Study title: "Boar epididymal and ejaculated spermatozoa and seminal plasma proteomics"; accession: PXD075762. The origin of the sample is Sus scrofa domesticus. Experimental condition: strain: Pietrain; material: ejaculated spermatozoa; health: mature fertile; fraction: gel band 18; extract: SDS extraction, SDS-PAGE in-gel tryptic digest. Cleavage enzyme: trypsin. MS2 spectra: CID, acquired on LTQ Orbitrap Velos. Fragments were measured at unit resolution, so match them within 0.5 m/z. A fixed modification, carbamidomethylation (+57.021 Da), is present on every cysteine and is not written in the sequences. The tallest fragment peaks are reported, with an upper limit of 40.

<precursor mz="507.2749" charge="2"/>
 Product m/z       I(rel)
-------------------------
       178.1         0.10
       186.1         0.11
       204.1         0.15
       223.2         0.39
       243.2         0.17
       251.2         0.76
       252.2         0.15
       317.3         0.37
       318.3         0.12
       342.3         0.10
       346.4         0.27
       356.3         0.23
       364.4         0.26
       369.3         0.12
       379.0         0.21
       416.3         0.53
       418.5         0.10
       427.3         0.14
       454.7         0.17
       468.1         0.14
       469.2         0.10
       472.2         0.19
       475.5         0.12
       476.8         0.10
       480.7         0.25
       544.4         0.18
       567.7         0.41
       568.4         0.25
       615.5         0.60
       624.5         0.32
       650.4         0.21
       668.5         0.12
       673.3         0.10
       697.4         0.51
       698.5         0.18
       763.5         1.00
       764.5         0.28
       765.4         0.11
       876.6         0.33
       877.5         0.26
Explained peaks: y2 +GK = 204.1, y3 +L = 317.3, y5 +W(+31.99)D = 650.4, y6 +I = 763.5, y7 +L = 876.6, b2 +HL = 251.2, b3 +I = 364.4, b5 +W(+31.99)D = 697.4, y2-H2O = 186.1, b3-H2O = 346.4, a2 = 223.2, b5 iso1 = 698.5, y6 iso1 = 764.5
Possible sequences:
* HLIW(+31.99)DLGK, 90%
Modified residues: dioxidation on W4
Formula: C47H72N12O13
Theoretical neutral mass: 1012.5342 Da
Protein match: Succinate dehydrogenase cytochrome b560 subunit, mitochondrial (SDHC, D0VWV4)
Position in protein: 134-141
Measured neutral mass: 1012.535 Da
Order not shown by the fragments: W4-D5, G7-K8